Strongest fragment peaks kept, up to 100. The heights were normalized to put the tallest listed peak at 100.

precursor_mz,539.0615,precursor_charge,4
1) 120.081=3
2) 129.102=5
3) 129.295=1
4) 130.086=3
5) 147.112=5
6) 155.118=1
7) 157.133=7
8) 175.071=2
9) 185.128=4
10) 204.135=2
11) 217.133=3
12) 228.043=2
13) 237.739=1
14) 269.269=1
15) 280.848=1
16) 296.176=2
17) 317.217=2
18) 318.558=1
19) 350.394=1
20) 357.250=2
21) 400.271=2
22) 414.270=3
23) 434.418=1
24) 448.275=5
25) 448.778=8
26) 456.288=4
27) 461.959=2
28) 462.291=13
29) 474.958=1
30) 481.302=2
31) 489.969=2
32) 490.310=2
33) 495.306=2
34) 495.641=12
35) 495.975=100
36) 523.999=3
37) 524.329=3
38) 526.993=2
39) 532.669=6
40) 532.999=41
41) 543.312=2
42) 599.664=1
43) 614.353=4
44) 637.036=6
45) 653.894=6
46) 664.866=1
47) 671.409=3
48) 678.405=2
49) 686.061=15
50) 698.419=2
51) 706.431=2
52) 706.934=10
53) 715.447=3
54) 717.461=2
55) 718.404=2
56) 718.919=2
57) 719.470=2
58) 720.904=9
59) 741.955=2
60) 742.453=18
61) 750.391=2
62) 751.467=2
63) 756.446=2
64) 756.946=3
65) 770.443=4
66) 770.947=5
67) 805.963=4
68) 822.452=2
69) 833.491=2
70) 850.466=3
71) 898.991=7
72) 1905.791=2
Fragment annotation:
y_19^3	686.061
b_13^2	720.904
b_17^2	898.991
y_18^3	637.036
y_13^2	653.894
y_1-18	129.102
b_14^2 M+1	770.947
y_1	147.112
b_14^2	770.443
y_6	614.353
b_15^2	805.963
y_4	414.270
a_2	217.133
y_1-17	130.086
Imm-F	120.081
y_3	357.250
b_6	718.404
y_5	543.312
b_17^3	599.664
Proposed sequence: PFARFVEPGRVALVAEGPLK
Confidence: very strong, 99%
Not ruled out: none
PTMs: none
Formula: C101H161N27O25
Calculated mass: 2152.2157 Da
Intensity explained: 23%
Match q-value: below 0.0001
Species: Trichoplusia ni
Neutral mass: 2152.217 Da
Order taken from the database: A3-V6, P8-L13, P18-L19

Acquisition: Source species: Trichoplusia ni. Conditions of this sample: strain: High Five cells; material: purified recombinant human UBR4/KCMF1/CALM1 complex with copurified insect proteins; extract: HisTrap affinity and size-exclusion purification. Protein digestion was performed with trypsin. Recorded with HCD fragmentation (instrument: Orbitrap Exploris 480).